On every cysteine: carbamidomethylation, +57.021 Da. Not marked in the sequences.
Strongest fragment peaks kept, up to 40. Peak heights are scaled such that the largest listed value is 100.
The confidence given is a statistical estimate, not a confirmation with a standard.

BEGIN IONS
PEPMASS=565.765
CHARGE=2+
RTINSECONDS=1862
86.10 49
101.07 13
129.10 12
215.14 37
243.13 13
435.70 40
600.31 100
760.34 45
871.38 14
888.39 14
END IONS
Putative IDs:
1) LEQCPAEQR	probable, 90%
Molecular formula: C45H75N15O17S
Calculated monoisotopic mass: 1129.5186 Da
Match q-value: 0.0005
Taxon: Pseudomonas aeruginosa
Precursor neutral mass: 1129.515 Da
Residues whose order the peaks leave open: L1-E2, P5-R9
Annotated peaks: 600.31 y5, 86.10 imm(L/I), 760.34 y6, 435.70 y7-H2O²⁺, 215.14 a2, 871.38 y7-NH3, 888.39 y7, 243.13 b2, 101.07 imm(Q)

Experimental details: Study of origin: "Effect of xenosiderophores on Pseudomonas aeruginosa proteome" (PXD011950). Sampled organism(s): Pseudomonas aeruginosa PAO1. Proteolysis was carried out with trypsin. Acquisition was done on Q Exactive.